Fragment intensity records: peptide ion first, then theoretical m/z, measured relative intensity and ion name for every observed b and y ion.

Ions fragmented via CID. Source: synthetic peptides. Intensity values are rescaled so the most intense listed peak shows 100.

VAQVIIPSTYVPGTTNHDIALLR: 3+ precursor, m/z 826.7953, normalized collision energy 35
  288.203 1 = y2
  293.208 1 = y5 2+
  299.171 5 = b3
  398.240 5 = b4
  401.287 2 = y3
  419.251 2 = y7 2+
  472.324 4 = y4
  476.272 3 = y8 2+
  511.324 10 = b5
  526.796 1 = y9 2+
  577.320 1 = y10 2+
  585.408 7 = y5
  624.408 17 = b6
  654.357 11 = y12 2+
  700.435 3 = y6
  703.891 4 = y13 2+
  721.461 3 = b7
  785.423 6 = y14 2+
  808.493 52 = b8
  835.947 2 = y15 2+
  837.494 2 = y7
  879.463 5 = y16 2+
  889.975 1 = b17 2+
  909.540 3 = b9
  927.989 100 = y17 2+
  947.489 6 = b18 2+
  951.537 3 = y8
  984.531 53 = y18 2+
  1004.031 1 = b19 2+
  1041.073 50 = y19 2+
  1052.585 7 = y9
  1072.604 1 = b10
  1090.607 15 = y20 2+
  1096.092 5 = b21 2+
  1152.634 5 = b22 2+
  1153.632 4 = y10
  1154.637 5 = y21 2+
  1171.672 2 = b11
  1210.654 3 = y11
  1307.707 3 = y12
  1325.746 1 = b13
  1426.794 1 = b14
  1527.842 1 = b15

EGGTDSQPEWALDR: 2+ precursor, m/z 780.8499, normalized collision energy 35
  290.146 4 = y2
  345.140 1 = b4
  403.230 6 = y3
  460.167 3 = b5
  474.267 19 = y4
  547.199 1 = b6
  551.270 1 = y9 2+
  608.783 1 = y10 2+
  659.307 2 = y11 2+
  660.346 9 = y5
  675.258 13 = b7
  687.818 2 = y12 2+
  716.329 1 = y13 2+
  772.311 8 = b8
  789.389 1 = y6
  886.442 100 = y7
  901.353 3 = b9
  1014.500 10 = y8
  1087.433 5 = b10
  1101.532 12 = y9
  1158.470 2 = b11
  1216.559 5 = y10
  1271.554 2 = b12
  1317.607 1 = y11
  1374.628 1 = y12
  1386.581 2 = b13
  1431.650 1 = y13

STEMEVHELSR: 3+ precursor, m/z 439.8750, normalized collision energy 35
  175.119 1 = y1
  189.087 11 = b2
  252.642 1 = y4 2+
  262.151 1 = y2
  318.130 2 = b3
  321.172 3 = y5 2+
  370.706 12 = y6 2+
  375.235 2 = y3
  407.674 3 = b7 2+
  435.227 2 = y7 2+
  449.170 1 = b4
  500.748 25 = y8 2+
  504.278 2 = y4
  528.737 1 = b9 2+
  565.269 100 = y9 2+
  572.253 1 = b10 2+
  578.213 2 = b5
  615.793 5 = y10 2+
  641.337 1 = y5
  677.281 1 = b6
  740.405 1 = y6
  814.340 1 = b7
  869.448 1 = y7
  943.383 1 = b8